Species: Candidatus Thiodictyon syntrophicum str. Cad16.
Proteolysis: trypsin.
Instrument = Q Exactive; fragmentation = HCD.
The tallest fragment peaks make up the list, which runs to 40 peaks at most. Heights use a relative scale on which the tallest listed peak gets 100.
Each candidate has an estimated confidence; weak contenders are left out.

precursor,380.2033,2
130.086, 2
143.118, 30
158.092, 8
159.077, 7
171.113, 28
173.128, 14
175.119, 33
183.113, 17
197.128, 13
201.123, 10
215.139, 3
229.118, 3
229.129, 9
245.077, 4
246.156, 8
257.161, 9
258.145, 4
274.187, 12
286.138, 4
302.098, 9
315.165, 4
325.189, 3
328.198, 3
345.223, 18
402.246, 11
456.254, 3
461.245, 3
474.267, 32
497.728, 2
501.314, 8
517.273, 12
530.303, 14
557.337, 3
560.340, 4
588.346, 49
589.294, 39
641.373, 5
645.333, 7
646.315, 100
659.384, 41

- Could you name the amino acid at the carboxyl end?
  Arginine, R.

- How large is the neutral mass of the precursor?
  The value is 758.392 Da, the product of (m/z − 1.00728) and 2.

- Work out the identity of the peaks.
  {"a2": 143.12, "y1-NH3": 158.09, "b2": 171.11, "y1": 175.12, "int. EV-CO": 201.12, "int. EV": 229.12, "y2-NH3": 229.13, "int. DE": 245.08, "y2": 246.16, "a3": 258.15, "b3": 286.14, "int. GDE": 302.10, "y3-NH3": 328.20, "y3": 345.22, "y4-H2O": 456.25, "y4": 474.27, "y5": 589.29, "y6": 646.32}

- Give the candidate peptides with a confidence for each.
  LGDEVAR (prob. 0.99)

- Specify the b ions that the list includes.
  b2 and b3.

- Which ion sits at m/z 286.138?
  m/z 286.138 is assigned as b3, that is, the first 3 residues (LGD), charge 1+.